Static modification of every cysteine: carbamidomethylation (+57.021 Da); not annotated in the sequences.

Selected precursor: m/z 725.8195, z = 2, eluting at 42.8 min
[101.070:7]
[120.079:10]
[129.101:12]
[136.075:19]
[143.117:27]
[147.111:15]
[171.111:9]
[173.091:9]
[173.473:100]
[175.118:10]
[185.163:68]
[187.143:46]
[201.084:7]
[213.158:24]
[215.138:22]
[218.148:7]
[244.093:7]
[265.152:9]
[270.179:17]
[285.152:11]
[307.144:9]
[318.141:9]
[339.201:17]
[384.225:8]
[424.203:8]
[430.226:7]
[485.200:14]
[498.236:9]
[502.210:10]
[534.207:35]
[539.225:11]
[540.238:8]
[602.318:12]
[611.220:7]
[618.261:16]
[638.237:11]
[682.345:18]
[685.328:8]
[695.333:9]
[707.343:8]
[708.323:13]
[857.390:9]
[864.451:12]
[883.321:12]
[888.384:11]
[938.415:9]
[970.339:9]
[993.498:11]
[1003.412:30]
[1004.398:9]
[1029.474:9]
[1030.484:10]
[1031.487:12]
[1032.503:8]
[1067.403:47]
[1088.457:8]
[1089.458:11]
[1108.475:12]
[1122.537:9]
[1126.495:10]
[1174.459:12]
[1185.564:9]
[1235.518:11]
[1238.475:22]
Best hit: VLGNPSNDDMNM[Oxidation]K (confidence 55%); alternatively VLGNPSNDDM[Oxidation]NMK (confidence 45%)
The site of the modification is ambiguous.
Source protein: Myosin light polypeptide 6-like isoform X2 (ROHU_011726, A0A498LIL1)
Position in protein: 45-57
Observed mass: 1449.624 Da
Peak assignments (best match): {"185.16": "a2", "1067.40": "y9", "534.21": "y9++", "1003.41": "y9-CH4SO", "213.16": "b2", "1238.48": "y11", "682.35": "b7", "270.18": "b3", "147.11": "y1", "129.10": "y1-H2O", "883.32": "y7", "539.23": "y4", "285.15": "int. LGN", "502.21": "y9-CH4SO++", "384.23": "b4", "611.22": "y11-NH3++"}
Apparently also in the isolation window: AEQEEYVQEGIR, 2+, precursor 725.84. Ions: y1 175.12, b2 201.08, y5 602.32, y7 864.45, y8 993.50, y9 1122.54

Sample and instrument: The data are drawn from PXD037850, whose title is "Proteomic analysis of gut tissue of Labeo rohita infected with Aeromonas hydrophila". The sample derives from Labeo rohita. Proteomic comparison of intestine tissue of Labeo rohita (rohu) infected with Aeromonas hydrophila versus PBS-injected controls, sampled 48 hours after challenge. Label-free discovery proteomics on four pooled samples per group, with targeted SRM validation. Sample details: material: intestine tissue; treatment: vehicle (PBS injection); time: 48 hours post infection. The protein sample was treated with trypsin for digestion. Acquired on Orbitrap Fusion with HCD.